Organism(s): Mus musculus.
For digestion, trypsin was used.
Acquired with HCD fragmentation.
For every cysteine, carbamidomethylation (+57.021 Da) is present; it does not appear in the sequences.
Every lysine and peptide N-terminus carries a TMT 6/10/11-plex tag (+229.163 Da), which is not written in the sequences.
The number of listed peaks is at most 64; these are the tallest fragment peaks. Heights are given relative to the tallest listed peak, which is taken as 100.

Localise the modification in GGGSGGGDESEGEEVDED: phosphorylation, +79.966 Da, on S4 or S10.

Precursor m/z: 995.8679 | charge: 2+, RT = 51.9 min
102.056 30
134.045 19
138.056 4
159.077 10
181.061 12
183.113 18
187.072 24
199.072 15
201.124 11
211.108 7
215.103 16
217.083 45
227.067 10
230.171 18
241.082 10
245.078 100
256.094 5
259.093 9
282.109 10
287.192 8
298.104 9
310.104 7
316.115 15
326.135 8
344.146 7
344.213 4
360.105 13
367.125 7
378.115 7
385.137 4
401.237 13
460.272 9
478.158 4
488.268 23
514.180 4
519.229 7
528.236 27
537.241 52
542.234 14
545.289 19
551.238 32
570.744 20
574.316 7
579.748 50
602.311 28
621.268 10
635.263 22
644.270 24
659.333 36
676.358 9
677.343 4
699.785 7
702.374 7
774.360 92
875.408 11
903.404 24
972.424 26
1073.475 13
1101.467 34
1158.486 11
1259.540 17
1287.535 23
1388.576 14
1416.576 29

The ion evidence from b6 at 602.311, b7 at 659.333 and b8 at 774.360 matches a modified S10 and not a modification on S4. S10 is the modified position, so the peptide reads GGGSGGGDES[Phospho]EGEEVDED.

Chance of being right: 0.99
Assignments:
- 102.056: immonium E
- 134.045: y1
- 159.077: int. EG-CO
- 187.072: int. EG
- 215.103: int. VD
- 230.171: cleaved tag
- 241.082: int. EE-H2O
- 245.078: y2-H2O
- 259.093: int. EE
- 287.192: b1
- 298.104: int. EGE-H2O
- 316.115: int. EGE
- 326.135: int. EVD-H2O
- 344.146: int. EVD
- 344.213: b2
- 360.105: y3-H2O
- 378.115: y3
- 401.237: b3
- 460.272: a4
- 488.268: b4
- 545.289: b5
- 574.316: a6
- 602.311: b6
- 659.333: b7
- 774.360: b8
- 875.408: a9
- 903.404: b9
- 972.424: b10-H3PO4
- 1101.467: b11-H3PO4
- 1158.486: b12-H3PO4
- 1287.535: b13-H3PO4
- 1416.576: b14-H3PO4